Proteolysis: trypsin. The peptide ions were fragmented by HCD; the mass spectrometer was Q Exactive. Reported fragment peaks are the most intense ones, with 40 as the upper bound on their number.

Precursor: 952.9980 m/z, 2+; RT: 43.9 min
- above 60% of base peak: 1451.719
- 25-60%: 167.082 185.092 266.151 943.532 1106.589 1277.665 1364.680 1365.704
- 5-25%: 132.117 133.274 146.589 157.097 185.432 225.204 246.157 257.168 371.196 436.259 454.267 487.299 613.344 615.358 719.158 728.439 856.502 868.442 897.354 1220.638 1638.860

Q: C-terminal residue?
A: R = arginine.

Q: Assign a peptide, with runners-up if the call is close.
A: GLPSVSSGNYSQLQLQAR
Estimated confidence: 0.99

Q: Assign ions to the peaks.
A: [(1451.719, "y13"), (185.092, "int(PS)"), (943.532, "y8"), (1364.680, "y12"), (1277.665, "y11"), (167.082, "int(PS-H2O)"), (1106.589, "y9"), (1220.638, "y10"), (487.299, "y4"), (856.502, "y7"), (615.358, "y5"), (728.439, "y6"), (246.157, "y2"), (157.097, "int(PS-CO)"), (454.267, "b5"), (436.259, "b5-H2O")]